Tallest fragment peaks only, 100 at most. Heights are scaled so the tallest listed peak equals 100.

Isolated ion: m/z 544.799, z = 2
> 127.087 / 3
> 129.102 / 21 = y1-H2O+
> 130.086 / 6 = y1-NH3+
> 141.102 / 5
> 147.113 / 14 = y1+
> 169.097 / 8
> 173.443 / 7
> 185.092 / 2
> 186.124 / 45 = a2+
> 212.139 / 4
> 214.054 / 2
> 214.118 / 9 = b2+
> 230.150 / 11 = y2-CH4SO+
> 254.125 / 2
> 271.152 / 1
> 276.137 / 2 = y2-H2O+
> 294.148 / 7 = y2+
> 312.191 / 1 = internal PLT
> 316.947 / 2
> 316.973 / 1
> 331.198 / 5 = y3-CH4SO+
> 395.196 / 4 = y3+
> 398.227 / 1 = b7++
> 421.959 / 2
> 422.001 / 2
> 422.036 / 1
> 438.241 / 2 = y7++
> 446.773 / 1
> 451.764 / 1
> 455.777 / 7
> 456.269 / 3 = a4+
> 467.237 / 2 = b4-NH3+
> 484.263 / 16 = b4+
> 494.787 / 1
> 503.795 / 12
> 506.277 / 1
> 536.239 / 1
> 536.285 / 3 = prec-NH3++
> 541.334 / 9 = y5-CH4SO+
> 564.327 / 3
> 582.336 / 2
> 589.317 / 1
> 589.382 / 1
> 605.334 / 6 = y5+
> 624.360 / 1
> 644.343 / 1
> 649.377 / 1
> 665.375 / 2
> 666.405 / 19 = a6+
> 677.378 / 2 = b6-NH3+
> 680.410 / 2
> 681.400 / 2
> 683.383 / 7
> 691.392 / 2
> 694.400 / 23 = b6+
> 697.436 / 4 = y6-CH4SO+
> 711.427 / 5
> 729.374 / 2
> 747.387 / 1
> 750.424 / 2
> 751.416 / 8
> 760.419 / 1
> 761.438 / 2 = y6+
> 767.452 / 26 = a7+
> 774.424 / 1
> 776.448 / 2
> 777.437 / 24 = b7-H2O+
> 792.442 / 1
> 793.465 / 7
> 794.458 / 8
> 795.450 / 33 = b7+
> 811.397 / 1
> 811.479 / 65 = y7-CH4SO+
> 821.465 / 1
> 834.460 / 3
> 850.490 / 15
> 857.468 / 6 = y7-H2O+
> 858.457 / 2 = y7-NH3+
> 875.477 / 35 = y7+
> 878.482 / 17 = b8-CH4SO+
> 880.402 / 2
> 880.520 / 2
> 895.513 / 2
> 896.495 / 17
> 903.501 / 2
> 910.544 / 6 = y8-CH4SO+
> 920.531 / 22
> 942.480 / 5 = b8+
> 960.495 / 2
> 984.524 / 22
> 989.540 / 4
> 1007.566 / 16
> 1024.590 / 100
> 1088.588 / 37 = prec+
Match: NVNRPLTM[+15.9949]K
Chance of being right: 0.99
Mods: oxidation on M8
Formula: C45H81N15O14S
Matched intensity: 58%
Bonds covered: 6 of 8
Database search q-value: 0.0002
Protein's organism: Homo sapiens
Stretches of unproven order: N1-V2, P5-L6

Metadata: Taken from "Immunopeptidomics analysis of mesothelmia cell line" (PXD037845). Species of origin: Homo sapiens. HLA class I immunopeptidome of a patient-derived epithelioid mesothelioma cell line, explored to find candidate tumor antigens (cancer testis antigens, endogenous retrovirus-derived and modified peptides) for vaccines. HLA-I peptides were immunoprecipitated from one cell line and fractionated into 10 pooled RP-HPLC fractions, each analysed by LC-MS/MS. A protease was not used on the sample before the peptides were measured. What were the spectra measured on? Orbitrap Fusion.